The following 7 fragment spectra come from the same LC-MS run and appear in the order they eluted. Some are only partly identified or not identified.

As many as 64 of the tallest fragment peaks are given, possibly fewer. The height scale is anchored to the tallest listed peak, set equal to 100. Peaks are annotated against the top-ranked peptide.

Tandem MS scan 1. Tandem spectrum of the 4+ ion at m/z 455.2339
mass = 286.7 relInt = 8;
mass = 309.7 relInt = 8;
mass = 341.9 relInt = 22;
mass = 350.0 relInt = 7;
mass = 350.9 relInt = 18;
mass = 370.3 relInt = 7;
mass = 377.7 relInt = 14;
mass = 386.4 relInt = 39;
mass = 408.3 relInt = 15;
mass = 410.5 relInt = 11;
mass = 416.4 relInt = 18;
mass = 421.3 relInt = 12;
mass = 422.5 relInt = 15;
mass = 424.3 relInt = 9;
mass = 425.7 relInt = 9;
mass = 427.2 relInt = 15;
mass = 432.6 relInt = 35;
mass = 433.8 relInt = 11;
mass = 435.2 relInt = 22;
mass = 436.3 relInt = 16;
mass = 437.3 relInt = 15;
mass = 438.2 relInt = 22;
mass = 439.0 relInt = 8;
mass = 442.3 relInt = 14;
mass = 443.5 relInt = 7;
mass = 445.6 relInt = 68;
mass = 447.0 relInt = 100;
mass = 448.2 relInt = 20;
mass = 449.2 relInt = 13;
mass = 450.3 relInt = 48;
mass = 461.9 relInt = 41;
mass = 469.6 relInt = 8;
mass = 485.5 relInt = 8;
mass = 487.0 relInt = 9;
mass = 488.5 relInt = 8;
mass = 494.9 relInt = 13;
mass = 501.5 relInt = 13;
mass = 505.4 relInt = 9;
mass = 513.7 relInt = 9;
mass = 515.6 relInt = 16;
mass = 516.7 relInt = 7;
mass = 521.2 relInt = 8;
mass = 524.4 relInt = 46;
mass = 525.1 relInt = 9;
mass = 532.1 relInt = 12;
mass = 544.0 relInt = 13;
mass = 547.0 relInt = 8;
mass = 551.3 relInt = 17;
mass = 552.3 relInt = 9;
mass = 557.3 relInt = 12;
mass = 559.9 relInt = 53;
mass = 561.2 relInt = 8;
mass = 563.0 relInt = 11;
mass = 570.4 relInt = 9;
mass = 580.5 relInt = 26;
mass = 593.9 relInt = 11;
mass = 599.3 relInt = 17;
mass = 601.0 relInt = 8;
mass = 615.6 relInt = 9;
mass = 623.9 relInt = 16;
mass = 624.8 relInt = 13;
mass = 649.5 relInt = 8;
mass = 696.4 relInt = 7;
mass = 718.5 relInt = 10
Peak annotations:
| m/z | ion |
|---|---|
| 445.6 | y12^3 |
| 559.9 | y10^2 |
| 524.4 | y9^2 |
| 386.4 | b7^2 |
| 623.9 | y11^2 |
| 408.3 | y3 |
| 286.7 | b5^2 |
| 350.0 | y9^3 |
Candidates:
  KLNESQAPKADNNFNK 90%
Modified residues: none; Elemental formula: C77H124N24O27; Organism: Staphylococcus aureus

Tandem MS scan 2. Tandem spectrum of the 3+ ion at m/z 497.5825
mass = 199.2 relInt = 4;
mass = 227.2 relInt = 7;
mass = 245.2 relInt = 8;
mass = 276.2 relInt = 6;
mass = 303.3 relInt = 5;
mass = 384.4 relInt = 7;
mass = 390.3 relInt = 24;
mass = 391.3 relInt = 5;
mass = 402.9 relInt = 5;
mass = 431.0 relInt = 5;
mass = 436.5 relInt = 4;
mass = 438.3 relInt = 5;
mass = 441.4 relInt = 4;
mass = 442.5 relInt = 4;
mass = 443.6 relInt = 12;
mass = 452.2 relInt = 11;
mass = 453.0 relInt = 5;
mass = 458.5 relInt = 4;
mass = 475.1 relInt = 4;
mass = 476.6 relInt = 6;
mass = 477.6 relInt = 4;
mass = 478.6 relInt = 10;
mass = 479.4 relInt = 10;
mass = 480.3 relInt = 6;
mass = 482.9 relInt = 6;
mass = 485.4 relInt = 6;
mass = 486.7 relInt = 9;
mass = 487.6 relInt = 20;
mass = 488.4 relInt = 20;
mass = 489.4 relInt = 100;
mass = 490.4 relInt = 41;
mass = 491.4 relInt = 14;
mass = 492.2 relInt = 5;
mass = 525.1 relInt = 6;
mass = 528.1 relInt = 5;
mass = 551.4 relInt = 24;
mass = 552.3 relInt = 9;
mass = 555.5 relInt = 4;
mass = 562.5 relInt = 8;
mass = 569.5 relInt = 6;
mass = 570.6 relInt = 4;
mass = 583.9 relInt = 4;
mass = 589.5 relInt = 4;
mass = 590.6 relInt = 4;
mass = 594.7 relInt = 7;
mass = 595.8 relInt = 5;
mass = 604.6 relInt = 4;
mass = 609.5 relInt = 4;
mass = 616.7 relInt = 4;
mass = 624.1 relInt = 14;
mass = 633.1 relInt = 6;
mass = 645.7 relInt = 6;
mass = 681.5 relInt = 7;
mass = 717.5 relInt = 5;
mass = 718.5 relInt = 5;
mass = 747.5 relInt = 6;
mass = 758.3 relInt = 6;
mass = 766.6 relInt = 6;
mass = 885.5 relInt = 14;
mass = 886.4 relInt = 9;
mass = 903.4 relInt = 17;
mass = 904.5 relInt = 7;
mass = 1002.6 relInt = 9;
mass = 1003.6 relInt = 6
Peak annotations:
| m/z | ion |
|---|---|
| 489.4 | y4 |
| 490.4 | y4 13C |
| 390.3 | y3 |
| 551.4 | b10^2 |
| 903.4 | b8 |
| 885.5 | b8-18 |
| 624.1 | y11-18^2 |
| 443.6 | b8-18^2 |
| 452.2 | b8^2 |
| 886.4 | b8-18 13C |
| 1002.6 | b9 |
| 245.2 | y4^2 |
| 904.5 | b8 13C |
| 227.2 | b2 |
| 1003.6 | b9 13C |
| 303.3 | y2 |
| 391.3 | y3 13C |
| 402.9 | y7^2 |
Candidates:
  ILDDTEDTVVSQR 99%
Modified residues: none; Elemental formula: C61H103N17O26; Organism: Homo sapiens

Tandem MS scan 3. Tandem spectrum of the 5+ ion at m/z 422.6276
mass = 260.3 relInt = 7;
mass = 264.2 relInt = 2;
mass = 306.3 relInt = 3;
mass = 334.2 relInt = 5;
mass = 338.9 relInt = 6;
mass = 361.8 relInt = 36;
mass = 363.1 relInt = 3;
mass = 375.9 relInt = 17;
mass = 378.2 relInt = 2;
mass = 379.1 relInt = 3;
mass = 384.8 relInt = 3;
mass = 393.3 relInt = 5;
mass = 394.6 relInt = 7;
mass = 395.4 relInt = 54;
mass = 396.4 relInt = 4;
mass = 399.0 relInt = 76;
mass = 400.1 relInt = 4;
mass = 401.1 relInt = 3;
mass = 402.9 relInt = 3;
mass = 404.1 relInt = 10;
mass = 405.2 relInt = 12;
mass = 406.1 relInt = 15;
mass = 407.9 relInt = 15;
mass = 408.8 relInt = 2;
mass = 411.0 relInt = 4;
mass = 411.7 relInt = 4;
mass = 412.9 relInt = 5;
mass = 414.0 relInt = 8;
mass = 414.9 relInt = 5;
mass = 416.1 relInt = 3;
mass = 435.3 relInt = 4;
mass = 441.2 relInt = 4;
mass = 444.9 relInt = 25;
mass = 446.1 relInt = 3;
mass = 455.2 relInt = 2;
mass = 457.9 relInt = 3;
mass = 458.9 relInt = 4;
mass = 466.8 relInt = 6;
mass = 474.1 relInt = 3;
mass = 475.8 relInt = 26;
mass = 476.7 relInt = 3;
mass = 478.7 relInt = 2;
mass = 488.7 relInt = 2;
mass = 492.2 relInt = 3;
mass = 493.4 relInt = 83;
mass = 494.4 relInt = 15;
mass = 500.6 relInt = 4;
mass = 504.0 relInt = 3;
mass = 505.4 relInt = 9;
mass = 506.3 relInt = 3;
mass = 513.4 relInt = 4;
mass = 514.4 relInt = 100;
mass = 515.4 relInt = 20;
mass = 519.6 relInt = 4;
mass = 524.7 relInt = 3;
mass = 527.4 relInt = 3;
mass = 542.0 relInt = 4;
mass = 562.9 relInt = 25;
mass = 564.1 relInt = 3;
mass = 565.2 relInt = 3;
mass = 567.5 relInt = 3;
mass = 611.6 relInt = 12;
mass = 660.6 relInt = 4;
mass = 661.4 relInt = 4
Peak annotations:
| m/z | ion |
|---|---|
| 514.4 | b9^2 |
| 493.4 | y8^2 |
| 395.4 | y6^2 |
| 361.8 | y9^3 |
| 562.9 | b10^2 |
| 444.9 | y7^2 |
| 375.9 | b10^3 |
| 407.9 | b11^3 |
| 611.6 | b11^2 |
| 505.4 | b9-18^2 |
Candidates:
  AKDFIHDSLPPVLTDRER 90%
Modified residues: none; Elemental formula: C93H149N27O29; Organism: Homo sapiens

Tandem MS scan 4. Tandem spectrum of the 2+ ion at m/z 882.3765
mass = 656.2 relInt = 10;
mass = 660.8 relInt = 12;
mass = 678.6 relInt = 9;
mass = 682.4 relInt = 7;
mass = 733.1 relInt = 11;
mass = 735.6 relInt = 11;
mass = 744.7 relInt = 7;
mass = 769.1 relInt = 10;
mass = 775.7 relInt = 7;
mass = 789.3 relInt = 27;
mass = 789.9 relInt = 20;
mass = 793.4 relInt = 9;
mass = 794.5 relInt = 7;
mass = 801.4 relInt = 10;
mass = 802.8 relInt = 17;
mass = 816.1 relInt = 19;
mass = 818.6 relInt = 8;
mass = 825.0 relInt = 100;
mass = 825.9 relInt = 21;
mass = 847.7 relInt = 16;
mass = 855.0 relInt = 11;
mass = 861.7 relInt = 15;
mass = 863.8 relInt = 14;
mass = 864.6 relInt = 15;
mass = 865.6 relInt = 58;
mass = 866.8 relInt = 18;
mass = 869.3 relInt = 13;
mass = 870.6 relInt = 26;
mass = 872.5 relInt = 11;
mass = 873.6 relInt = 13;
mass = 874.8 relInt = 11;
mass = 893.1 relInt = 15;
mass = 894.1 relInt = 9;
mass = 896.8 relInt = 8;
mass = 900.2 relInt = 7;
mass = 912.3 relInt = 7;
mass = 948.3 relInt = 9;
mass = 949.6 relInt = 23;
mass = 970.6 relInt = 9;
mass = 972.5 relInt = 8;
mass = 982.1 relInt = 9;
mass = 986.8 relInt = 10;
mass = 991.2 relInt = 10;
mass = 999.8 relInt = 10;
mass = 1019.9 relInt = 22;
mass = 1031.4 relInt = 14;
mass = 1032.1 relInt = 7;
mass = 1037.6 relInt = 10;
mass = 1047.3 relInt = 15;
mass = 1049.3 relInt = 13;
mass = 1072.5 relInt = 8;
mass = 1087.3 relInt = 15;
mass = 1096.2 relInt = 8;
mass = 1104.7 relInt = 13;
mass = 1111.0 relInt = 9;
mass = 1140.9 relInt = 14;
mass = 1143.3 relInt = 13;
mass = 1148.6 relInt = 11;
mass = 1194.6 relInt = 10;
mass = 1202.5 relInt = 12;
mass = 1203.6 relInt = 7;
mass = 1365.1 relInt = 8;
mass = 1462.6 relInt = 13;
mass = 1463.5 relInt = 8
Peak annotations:
| m/z | ion |
|---|---|
| 1087.3 | b9 |
| 873.6 | prec-18^2 |
| 1462.6 | b12 |
| 1202.5 | b10 |
| 1463.5 | b12 13C |
| 1203.6 | b10 13C |
Candidates:
  M[Oxidation]VQQLQEDVDMEDAP 90%
Modified residues: oxidation on M1; Elemental formula: C71H114N18O30S2; Organism: Homo sapiens

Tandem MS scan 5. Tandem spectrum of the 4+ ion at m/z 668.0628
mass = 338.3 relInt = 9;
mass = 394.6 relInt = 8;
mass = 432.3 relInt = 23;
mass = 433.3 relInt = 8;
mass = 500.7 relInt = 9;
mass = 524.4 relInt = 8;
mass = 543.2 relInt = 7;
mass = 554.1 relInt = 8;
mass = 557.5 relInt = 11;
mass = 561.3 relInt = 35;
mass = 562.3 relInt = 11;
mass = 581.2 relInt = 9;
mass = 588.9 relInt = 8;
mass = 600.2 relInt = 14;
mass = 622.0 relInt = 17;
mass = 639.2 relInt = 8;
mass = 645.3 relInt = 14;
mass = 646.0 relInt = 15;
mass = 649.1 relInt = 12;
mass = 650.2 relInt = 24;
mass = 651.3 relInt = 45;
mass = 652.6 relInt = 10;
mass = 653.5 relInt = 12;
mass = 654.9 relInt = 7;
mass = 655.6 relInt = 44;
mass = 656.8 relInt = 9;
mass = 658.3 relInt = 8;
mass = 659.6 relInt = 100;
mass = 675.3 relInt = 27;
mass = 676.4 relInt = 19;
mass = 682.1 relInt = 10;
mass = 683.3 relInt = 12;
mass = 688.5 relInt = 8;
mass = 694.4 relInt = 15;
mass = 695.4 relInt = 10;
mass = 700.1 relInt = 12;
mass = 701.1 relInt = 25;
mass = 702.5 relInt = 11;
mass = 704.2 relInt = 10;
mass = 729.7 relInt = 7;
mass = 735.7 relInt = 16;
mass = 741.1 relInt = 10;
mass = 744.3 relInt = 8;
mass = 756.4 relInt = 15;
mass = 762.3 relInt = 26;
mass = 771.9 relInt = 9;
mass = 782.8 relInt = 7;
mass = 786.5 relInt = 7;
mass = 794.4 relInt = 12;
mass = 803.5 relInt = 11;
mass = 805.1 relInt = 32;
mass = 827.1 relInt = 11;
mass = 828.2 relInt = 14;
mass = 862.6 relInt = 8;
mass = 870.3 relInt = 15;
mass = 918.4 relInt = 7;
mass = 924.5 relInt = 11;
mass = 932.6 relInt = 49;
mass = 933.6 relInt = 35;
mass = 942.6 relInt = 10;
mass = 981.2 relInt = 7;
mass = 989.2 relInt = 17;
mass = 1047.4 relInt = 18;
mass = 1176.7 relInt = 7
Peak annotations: no assignments
Candidates: none found

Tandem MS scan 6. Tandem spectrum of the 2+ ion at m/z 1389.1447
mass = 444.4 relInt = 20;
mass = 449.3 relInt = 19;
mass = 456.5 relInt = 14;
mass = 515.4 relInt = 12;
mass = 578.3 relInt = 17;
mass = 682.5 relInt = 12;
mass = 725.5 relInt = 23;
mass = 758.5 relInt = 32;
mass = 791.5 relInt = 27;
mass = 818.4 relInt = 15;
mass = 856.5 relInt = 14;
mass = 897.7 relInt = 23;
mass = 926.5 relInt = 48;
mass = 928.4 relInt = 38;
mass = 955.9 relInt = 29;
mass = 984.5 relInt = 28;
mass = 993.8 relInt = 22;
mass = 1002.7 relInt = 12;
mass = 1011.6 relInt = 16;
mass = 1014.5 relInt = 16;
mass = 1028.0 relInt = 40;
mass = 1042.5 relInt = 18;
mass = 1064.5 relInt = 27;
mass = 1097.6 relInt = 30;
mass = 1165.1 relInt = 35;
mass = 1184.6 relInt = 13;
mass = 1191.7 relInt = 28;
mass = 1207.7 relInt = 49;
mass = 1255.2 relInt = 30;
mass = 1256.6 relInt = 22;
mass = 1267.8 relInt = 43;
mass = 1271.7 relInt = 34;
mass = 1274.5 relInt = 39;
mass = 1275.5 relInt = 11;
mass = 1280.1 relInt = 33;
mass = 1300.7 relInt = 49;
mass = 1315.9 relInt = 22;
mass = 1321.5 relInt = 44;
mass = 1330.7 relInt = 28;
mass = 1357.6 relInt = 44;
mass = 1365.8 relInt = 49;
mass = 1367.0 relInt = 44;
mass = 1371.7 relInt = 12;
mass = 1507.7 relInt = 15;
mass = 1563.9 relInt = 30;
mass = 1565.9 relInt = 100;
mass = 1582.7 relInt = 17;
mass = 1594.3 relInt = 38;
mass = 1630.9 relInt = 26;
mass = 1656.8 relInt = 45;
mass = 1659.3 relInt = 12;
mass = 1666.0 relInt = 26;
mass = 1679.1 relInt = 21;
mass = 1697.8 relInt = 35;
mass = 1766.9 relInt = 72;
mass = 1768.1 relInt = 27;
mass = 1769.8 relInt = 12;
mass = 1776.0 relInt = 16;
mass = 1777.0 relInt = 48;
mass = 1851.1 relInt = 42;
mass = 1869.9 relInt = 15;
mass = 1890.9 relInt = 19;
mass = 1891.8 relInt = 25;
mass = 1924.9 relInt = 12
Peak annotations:
| m/z | ion |
|---|---|
| 1766.9 | b16 |
| 1365.8 | b12 |
| 1367.0 | b12 13C |
| 758.5 | b7 |
| 1097.6 | b10-18 |
| 1563.9 | b14-17 |
| 984.5 | b9-18 |
| 1768.1 | b16 13C |
| 1064.5 | y11-18 |
| 1891.8 | y18 13C |
| 449.3 | y4-18 |
| 1890.9 | y18 |
| 1011.6 | y10 |
| 1776.0 | y17 |
| 1507.7 | y15-18 |
| 1002.7 | b9 |
| 1924.9 | b18 |
Candidates:
  ISLAEMLEDLHISQDATGEEGASM[Oxidation]LT 60%

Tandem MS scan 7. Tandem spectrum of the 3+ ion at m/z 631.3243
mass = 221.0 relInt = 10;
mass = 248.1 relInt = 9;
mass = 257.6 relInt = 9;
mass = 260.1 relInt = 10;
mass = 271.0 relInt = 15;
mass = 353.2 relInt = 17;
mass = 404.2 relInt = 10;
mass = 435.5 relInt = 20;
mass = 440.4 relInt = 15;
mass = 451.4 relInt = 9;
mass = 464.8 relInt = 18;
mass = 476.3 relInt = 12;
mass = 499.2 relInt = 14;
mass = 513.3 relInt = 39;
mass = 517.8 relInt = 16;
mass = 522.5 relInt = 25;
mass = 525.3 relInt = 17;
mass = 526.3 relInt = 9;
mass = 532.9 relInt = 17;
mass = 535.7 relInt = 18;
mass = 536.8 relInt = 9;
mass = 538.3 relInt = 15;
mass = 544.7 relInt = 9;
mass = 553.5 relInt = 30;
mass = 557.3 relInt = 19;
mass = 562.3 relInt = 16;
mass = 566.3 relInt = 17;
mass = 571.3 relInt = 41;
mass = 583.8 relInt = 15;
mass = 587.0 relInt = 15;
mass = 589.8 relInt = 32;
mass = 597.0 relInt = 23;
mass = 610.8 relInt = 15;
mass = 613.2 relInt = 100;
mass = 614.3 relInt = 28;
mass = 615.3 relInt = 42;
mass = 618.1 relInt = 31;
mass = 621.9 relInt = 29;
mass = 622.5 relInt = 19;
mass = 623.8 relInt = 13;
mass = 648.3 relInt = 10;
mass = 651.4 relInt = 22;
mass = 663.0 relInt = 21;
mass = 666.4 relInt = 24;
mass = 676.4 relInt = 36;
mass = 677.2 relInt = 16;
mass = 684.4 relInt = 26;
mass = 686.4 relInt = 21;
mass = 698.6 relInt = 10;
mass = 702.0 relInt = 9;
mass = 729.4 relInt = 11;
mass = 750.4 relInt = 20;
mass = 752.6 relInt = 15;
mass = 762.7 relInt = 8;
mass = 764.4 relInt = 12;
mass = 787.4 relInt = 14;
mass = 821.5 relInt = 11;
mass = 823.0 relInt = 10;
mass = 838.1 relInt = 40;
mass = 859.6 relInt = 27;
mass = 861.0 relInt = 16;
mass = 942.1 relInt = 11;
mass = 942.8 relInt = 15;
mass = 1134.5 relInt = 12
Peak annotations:
| m/z | ion |
|---|---|
| 838.1 | y15-18^2 |
| 513.3 | b5 |
| 859.6 | b16^2 |
| 522.5 | y4 |
| 651.4 | y5 |
| 435.5 | y3 |
| 750.4 | y6 |
| 729.4 | b14^2 |
| 821.5 | y7 |
Candidates:
  AQEALNAMIEAVESFLR 99%
Modified residues: none; Elemental formula: C82H134N22O27S; Organism: Homo sapiens

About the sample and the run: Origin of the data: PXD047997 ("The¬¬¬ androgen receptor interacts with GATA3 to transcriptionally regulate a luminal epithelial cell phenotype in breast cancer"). organism=Homo sapiens. The sample: material: breast cancer cell line chromatin; extract: chromatin immunoprecipitation (RIME). Protein cleavage by trypsin. The spectra come from LTQ Orbitrap Velos, and fragmentation was by CID. Fragments were measured at unit resolution, so match them within 0.5 m/z.